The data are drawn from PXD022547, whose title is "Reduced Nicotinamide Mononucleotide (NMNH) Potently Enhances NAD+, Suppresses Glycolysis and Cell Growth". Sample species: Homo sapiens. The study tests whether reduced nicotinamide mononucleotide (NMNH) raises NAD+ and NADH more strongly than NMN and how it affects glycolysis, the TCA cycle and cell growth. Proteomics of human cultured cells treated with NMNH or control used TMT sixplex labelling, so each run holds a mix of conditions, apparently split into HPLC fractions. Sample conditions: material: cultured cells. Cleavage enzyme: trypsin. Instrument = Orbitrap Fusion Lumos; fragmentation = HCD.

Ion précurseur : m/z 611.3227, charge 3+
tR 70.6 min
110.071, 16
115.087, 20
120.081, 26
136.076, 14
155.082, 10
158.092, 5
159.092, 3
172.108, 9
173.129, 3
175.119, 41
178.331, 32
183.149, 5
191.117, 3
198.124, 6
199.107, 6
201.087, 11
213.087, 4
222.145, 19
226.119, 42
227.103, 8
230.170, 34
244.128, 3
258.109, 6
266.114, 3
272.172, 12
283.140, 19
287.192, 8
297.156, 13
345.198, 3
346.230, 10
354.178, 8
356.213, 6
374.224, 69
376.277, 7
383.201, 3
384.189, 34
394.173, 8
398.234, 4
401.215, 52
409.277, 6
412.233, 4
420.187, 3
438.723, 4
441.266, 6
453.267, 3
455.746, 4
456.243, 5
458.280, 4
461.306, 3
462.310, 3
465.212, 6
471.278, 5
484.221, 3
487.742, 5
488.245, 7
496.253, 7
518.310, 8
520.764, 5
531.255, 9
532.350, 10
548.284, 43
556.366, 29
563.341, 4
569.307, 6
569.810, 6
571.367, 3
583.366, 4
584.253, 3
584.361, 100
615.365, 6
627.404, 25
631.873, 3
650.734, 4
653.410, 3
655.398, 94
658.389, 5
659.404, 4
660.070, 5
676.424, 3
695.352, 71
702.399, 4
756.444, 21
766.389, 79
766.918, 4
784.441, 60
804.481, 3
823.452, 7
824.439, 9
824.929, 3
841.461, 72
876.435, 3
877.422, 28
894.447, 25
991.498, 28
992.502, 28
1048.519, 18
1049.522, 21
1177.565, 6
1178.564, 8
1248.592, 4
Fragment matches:
| m/z | ion |
|---|---|
| 120.081 | imm(F) |
| 155.082 | int(GP) |
| 158.092 | y1-NH3 |
| 175.119 | y1 |
| 198.124 | int(PQ-CO) |
| 199.107 | int(PE-CO) |
| 201.087 | int(AE) |
| 226.119 | int(PQ) |
| 227.103 | int(PE) |
| 230.170 | tag ion |
| 258.109 | int(AEG) |
| 283.140 | int(GPQ) |
| 287.192 | b1 |
| 297.156 | int(PQA) |
| 346.230 | a2 |
| 354.178 | int(GPQA) |
| 356.213 | b2-H2O |
| 374.224 | b2 |
| 383.201 | y3-H2O |
| 384.189 | y3-NH3 |
| 401.215 | y3 |
| 438.723 | y7-H2O^2 |
| 453.267 | b3-H2O |
| 471.278 | b3 |
| 487.742 | y8-NH3^2 |
| 496.253 | y8^2 |
| 531.255 | y4-NH3 |
| 548.284 | y4 |
| 556.366 | a4 |
| 584.361 | b4 |
| 627.404 | a5 |
| 655.398 | b5 |
| 695.352 | y5 |
| 756.444 | a6 |
| 766.389 | y6 |
| 784.441 | b6 |
| 823.452 | b7-H2O |
| 841.461 | b7 |
| 876.435 | y7-H2O |
| 877.422 | y7-NH3 |
| 894.447 | y7 |
| 991.498 | y8 |
| 992.502 | y8 13C |
| 1048.519 | y9 |
| 1049.522 | y9 13C |
| 1177.565 | y10 |
| 1178.564 | y10 13C |
| 1248.592 | y11 |
Proposed peptide: [TMT6plex]-GSPLAEGPQAFFPER (confidence 0.99)
PTMs: a TMT 6/10/11-plex tag on the N-terminus; Explained intensity: 79%; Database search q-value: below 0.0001; Species: Homo sapiens; Neutral mass: 1830.946 Da